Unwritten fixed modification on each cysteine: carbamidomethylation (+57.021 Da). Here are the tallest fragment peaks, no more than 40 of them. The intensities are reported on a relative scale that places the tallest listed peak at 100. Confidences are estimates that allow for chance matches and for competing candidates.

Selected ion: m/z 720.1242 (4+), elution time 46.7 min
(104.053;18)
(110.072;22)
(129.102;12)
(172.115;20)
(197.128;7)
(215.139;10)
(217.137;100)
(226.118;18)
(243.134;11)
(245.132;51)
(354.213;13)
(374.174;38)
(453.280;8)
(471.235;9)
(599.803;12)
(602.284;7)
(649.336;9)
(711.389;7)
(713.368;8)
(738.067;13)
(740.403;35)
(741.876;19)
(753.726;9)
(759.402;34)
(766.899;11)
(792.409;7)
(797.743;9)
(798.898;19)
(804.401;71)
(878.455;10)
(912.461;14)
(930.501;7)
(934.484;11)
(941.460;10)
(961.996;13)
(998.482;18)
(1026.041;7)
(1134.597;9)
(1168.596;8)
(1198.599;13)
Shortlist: {"MLEIDPQKVNINGGAVSLGHPIGM(ox)SGAR": "99%"}
PTMs: oxidation on M24
Chemical formula: C122H205N37O39S2
Precursor error: +1.4 ppm
Share of listed intensity explained: 89%
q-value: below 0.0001
Protein match: Acetyl-CoA acetyltransferase, mitochondrial (ACAT1, P24752)
Measured neutral mass: 2876.468 Da
Residues the ladder does not order: M1-L2, P6-Q7, G14-A15, S17-L18, P21-R28
Marked peaks:
y8 804.401
y9 941.460
y9++ 471.235
y10 998.482
y12 1198.599
y12++ 599.803
y13++ 649.336
y15++ 713.368
y16++ 741.876
y17++ 798.898
y19++ 912.461
y20++ 961.996
y21++ 1026.041
y23+++ 759.402
y24+++ 797.743
y26+++ 878.455
b2 245.132
b3 374.174
b5 602.284
b10 1168.596
y8-CH4SO 740.403
y10-CH4SO 934.484
y12-CH4SO 1134.597
y17-CH4SO++ 766.899
a2 217.137
int(LE-CO) 215.139
int(PQ) 226.118
int(LE) 243.134
int(PQK) 354.213
int(PQKV) 453.280
imm(M) 104.053
imm(H) 110.072

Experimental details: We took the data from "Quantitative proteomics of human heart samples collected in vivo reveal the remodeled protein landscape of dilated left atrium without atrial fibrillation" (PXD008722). Source organism: Homo sapiens. Recorded for this sample: material: right atrium biopsy; clinical group: mitral valve regurgitation; fraction: 5. Protease used: trypsin. Instrument = Q Exactive; fragmentation = HCD.